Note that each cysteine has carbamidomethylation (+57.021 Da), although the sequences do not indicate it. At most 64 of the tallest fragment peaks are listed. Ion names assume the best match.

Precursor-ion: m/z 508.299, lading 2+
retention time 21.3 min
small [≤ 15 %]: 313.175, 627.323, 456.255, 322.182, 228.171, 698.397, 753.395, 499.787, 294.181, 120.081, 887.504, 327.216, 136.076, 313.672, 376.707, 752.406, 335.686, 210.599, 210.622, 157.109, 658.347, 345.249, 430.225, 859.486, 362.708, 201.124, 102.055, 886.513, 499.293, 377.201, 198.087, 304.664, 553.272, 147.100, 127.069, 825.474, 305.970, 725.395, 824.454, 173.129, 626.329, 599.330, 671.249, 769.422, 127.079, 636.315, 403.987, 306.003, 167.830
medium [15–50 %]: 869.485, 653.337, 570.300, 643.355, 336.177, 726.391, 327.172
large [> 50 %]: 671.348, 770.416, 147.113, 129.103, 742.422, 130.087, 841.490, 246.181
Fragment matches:
y1 +K	147.11
y2 +V	246.18
y3 +V	345.25
y8	859.49
b3 +RGI	327.22
b4 +E	456.26
b5 +N	570.30
b6 +T	671.35
b6++	336.18
b7 +V	770.42
b8 +V	869.49
y1-H2O	129.10
y1-NH3	130.09
y2-H2O	228.17
b5-NH3	553.27
b6-H2O	653.34
b6-H2O++	327.17
b7-H2O	752.41
b7-NH3	753.40
b7-H2O++	376.71
b7-NH3++	377.20
a6	643.36
a7	742.42
a8	841.49
prec-H2O++	499.29
prec-NH3++	499.79
internal TV-CO	173.13
internal TV	201.12
imm. E	102.06
Putative peptide: RGIENTVVK
Certainty: confident, 99%
Chemical formula: C43H78N14O14
Calculated mass: 1014.5822 Da
Matched intensity: 84%
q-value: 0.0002
Residues whose order the peaks leave open: G2-I3

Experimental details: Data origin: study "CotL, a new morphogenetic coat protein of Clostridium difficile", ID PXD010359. Material from Clostridioides difficile 630 was analysed. Protein cleavage by trypsin. Acquisition: HCD on Q Exactive HF.